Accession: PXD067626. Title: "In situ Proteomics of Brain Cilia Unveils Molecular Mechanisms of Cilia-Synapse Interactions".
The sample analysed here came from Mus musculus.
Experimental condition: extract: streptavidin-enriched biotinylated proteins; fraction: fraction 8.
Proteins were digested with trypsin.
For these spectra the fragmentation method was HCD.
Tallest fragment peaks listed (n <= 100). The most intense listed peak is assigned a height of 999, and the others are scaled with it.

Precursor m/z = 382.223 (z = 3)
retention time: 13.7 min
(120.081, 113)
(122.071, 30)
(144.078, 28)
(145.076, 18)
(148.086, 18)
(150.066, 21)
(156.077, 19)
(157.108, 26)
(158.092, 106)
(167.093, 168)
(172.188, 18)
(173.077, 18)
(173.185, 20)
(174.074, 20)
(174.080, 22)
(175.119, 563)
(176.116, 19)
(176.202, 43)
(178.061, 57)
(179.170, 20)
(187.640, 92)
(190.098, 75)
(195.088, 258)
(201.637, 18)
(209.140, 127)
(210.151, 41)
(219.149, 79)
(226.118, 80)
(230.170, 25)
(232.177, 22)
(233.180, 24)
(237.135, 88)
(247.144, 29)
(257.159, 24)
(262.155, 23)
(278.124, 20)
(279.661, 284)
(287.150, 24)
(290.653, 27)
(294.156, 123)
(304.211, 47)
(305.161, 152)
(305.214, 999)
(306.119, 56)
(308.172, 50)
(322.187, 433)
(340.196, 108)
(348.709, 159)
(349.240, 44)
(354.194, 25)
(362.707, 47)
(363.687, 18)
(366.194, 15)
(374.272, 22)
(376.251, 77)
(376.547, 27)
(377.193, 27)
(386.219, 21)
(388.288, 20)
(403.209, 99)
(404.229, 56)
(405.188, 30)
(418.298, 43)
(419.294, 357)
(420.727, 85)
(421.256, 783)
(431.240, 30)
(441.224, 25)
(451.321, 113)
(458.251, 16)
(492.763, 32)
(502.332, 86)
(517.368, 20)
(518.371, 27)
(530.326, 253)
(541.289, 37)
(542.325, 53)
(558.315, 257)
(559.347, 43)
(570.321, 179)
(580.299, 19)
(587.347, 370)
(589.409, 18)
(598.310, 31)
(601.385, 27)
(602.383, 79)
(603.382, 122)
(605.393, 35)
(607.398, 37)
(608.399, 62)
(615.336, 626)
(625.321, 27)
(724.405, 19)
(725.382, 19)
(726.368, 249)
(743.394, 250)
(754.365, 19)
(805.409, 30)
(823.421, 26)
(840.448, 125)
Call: [TMTpro]-PQGHVFR, 99%
PTMs: a TMTpro tag on the N-terminus; Monoisotopic mass: 1143.6474 Da; Intensity explained: 70%; Bond coverage: 6 of 6; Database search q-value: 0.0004; Protein match: Tubulin--tyrosine ligase-like protein 12 (Ttll12, Q3UDE2); Location: 295-301; Organism: Mus musculus; Measured neutral mass: 1143.647 Da
Ion assignments: 120.081 is imm F, 157.108 is y1-H2O, 158.092 is y1-NH3, 167.093 is int(GH-CO), 175.119 is y1, 195.088 is int(GH), 209.140 is int(HV-CO), 219.149 is int(VF-CO), 237.135 is int(HV), 247.144 is int(VF), 279.661 is y4(2+), 294.156 is int(GHV), 305.161 is y2-NH3, 305.214 is whole tag, 308.172 is y5(2+), 322.187 is y2, 354.194 is b4-NH3(2+), 362.707 is b4(2+), 363.687 is y6-NH3(2+), 374.272 is a1, 376.547 is prec-NH3(3+), 404.229 is y3-NH3, 421.256 is y3, 441.224 is int(GHVF), 502.332 is a2, 530.326 is b2, 541.289 is y4-NH3, 558.315 is y4, 559.347 is a3, 570.321 is b3-NH3, 587.347 is b3, 598.310 is y5-NH3, 615.336 is y5, 724.405 is b4, 726.368 is y6-NH3, 743.394 is y6